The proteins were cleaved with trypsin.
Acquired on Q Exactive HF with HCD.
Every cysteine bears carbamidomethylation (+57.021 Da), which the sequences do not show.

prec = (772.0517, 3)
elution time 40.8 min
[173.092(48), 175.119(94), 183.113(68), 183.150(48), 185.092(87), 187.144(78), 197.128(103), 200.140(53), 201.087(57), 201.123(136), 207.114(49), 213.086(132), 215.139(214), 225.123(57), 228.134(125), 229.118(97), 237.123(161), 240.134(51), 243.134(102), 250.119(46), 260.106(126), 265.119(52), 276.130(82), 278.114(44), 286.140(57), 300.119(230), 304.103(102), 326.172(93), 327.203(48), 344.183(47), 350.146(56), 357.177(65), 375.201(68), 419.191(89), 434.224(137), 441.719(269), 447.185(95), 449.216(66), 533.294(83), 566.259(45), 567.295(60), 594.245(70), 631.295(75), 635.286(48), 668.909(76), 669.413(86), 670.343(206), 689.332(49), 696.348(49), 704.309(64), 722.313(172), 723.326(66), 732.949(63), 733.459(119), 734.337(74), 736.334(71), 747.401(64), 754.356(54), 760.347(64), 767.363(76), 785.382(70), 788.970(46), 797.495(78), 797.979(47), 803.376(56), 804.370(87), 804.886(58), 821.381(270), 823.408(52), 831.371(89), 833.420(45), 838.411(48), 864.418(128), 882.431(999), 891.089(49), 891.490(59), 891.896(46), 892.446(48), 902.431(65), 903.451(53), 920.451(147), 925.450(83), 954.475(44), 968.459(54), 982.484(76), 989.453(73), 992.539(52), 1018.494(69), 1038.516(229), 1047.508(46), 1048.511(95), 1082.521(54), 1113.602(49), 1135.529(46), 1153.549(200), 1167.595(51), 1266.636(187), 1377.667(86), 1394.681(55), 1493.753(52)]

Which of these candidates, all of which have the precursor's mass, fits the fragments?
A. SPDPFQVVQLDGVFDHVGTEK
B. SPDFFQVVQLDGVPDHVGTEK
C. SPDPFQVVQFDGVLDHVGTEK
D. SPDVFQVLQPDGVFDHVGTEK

B (SPDFFQVVQLDGVPDHVGTEK).

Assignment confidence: confident
Annotation:
ion	m/z
b2	185.092
int. VP	197.128
int. QV-CO	200.140
int. LD-CO	201.123
int. PD	213.086
int. QV	228.134
int. LD	229.118
int. LDG	286.140
b3	300.119
int. QVV	327.203
int. PDH	350.146
int. QLD	357.177
int. FQV	375.201
a4	419.191
y4	434.224
y8^2	441.719
b4	447.185
int. VPDH	449.216
y5	533.294
a5	566.259
b5	594.245
int. PDFFQ	635.286
y6	670.343
y13-NH3^2	689.332
b6-H2O	704.309
b6	722.313
y7-H2O	767.363
y7	785.382
b7-H2O	803.376
b7	821.381
y8-H2O	864.418
y8	882.431
b8-H2O	902.431
b8	920.451
y10	1038.516
b9	1048.511
y11-H2O	1135.529
y11	1153.549
y12	1266.636
y13-NH3	1377.667
y13	1394.681
y14	1493.753